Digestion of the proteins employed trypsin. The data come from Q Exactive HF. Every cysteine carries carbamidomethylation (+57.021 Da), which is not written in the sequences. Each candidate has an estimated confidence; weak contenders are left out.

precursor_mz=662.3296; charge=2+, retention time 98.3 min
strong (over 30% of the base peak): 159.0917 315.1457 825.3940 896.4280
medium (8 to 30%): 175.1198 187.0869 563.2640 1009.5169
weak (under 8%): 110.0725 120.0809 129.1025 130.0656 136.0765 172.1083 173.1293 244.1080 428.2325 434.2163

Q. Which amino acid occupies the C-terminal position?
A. Arginine, symbol R.

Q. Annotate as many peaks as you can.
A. 175.12: y_1 | 434.22: y_4 | 563.26: y_5 | 825.39: y_7 | 896.43: y_8 | 1009.52: y_9 | 315.15: b_3 | 428.23: b_4 | 244.11: internal GW | 136.08: imm Y | 159.09: imm W

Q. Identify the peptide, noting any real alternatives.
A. AGWLAYVEAMGR
Certainty: firm, 99%